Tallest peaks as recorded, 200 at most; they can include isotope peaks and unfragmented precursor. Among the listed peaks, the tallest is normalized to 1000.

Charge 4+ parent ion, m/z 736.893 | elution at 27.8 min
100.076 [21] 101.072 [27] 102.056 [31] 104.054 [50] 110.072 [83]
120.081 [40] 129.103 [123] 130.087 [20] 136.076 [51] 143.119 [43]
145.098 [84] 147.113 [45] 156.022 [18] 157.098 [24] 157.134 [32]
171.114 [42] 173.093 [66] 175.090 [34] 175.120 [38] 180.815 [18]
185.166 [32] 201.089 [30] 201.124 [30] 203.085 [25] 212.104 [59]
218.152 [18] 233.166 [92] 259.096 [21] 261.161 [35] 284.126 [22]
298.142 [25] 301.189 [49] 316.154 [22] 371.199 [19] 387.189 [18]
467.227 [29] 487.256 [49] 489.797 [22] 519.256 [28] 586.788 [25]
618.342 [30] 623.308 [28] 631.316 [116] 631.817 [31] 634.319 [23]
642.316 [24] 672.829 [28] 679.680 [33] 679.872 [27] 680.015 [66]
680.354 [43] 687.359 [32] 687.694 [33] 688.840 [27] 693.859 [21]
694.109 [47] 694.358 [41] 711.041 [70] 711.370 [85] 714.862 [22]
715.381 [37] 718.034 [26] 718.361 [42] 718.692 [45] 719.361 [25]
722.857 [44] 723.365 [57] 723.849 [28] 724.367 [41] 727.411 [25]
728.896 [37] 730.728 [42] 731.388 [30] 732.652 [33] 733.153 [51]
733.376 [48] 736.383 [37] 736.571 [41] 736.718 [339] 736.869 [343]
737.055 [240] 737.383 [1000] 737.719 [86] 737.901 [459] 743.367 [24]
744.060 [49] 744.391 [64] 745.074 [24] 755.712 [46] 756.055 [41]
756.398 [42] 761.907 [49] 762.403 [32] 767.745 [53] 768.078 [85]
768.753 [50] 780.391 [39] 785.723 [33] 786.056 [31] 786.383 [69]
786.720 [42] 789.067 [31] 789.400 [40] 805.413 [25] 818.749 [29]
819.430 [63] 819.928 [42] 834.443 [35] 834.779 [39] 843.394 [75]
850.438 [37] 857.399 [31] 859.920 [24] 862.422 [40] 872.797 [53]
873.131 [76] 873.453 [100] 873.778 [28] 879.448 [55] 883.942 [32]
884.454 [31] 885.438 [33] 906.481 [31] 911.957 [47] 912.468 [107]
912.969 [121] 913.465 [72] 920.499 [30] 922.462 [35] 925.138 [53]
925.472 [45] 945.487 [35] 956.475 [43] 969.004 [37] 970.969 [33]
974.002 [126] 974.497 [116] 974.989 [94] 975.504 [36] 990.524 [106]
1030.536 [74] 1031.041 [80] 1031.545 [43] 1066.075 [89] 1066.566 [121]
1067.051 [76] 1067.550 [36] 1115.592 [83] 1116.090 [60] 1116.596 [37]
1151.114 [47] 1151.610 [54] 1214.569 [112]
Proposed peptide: ATGVDSLAVAIGTAHGRYQGVPKLDYER
Match confidence: good
Runners-up: none close
Calculated mass: 2943.5203 Da; Explained intensity: 23%; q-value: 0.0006; From protein: D-tagatose-1,6-bisphosphate aldolase subunit GatY (DEACI_0378, A0A8S0WVP0); Organism: Acididesulfobacillus acetoxydans; Order not fixed by the main ion series: A1-T2, G3-V4, S6-L7, T13-V21, P22-D25, Y26-E27
Peaks accounted for:
- 175.12: y1
- 467.23: y3
- 920.50: y7
- 945.49: y16^2
- 974.00: y17^2
- 1030.54: y18^2
- 687.36: y18^3
- 1066.08: y19^2
- 711.04: y19^3
- 1115.59: y20^2
- 744.06: y20^3
- 1151.11: y21^2
- 767.75: y21^3
- 834.44: y23^3
- 872.80: y24^3
- 173.09: b2
- 805.41: y6-H2O
- 850.44: y14-H2O^2
- 212.10: b3-H2O
- 145.10: a2
- 298.14: int(DSL-H2O)
- 316.15: int(DSL)
- 387.19: int(DSLA)
- 101.07: immonium Q
- 102.06: immonium E
- 110.07: immonium H
- 136.08: immonium Y
- 687.69: y18^3 iso1
- 711.37: y19^3 iso1
- 744.39: y20^3 iso1
- 768.08: y21^3 iso1
- 834.78: y23^3 iso1
- 873.13: y24^3 iso1
- 974.50: y17^2 iso1
- 1031.04: y18^2 iso1
- 1031.55: y18^2 iso2
- 1116.09: y20^2 iso1
- 1116.60: y20^2 iso2
- 1151.61: y21^2 iso1

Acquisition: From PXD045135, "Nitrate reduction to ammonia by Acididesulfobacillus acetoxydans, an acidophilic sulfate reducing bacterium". Origin (species): Acididesulfobacillus acetoxydans. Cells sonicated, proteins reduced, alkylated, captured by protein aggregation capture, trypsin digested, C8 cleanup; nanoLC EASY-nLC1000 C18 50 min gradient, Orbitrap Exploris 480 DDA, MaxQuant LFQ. The sample: strain: DSM 29876; material: cells; medium: anoxic basal medium with glycerol and yeast extract; time: mid-exponential phase; treatment: nitrate as electron acceptor (20 mM nitrate). The digest was prepared with trypsin. The measurements used Orbitrap Exploris 480 as the mass spectrometer and HCD for fragmentation.